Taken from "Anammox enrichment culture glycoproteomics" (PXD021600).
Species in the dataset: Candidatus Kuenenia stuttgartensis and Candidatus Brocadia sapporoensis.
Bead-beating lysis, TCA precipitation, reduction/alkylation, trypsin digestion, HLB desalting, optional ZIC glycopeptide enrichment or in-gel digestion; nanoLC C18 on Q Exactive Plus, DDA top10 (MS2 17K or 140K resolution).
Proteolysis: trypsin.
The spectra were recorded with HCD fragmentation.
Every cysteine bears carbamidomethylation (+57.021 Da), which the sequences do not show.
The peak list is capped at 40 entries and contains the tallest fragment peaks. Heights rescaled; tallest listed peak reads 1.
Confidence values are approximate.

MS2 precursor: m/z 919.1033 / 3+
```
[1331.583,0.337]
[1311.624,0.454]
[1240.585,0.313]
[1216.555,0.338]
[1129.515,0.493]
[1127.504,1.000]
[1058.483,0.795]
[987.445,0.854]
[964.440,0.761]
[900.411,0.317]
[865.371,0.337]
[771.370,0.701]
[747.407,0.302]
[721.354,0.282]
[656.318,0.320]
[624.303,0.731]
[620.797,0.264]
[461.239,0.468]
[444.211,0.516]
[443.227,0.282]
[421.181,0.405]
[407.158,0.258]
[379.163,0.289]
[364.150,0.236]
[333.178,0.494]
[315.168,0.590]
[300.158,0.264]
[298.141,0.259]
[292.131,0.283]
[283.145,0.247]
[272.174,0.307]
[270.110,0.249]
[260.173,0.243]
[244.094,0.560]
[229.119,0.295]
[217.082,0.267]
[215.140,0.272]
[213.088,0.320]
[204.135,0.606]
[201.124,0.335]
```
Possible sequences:
* DAGYSAGKDVYLALDSAASEFYQEGK (0.99)
Modifications: none
Elemental formula: C122H179N29O44
Precursor error: +8.0 ppm
Share of listed intensity explained: 83%
Bond coverage: 18 of 25
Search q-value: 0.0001
Protein: Enolase (eno, Q1PYT0)
Residues: 229-254
Order not fixed by the main ion series: D1-G3, S5-D9, G25-K26
Peak labels: {"int LD-CO": 201.124, "y2+": 204.135, "int SE": 217.082, "int LD": 229.119, "b3+": 244.094, "int YQ": 292.131, "int ALD": 300.158, "y3-H2O+": 315.168, "y3+": 333.178, "int SEF": 364.150, "a4+": 379.163, "b4+": 407.158, "y4-H2O+": 443.227, "y4-NH3+": 444.211, "y4+": 461.239, "b12++": 620.797, "y5+": 624.303, "b13++": 656.318, "y6+": 771.370, "b9+": 865.371, "y7+": 900.411, "b10+": 964.440, "y8+": 987.445, "y9+": 1058.483, "b11+": 1127.504, "y10+": 1129.515, "y11+": 1216.555, "b12+": 1240.585, "b13+": 1311.624, "y12+": 1331.583}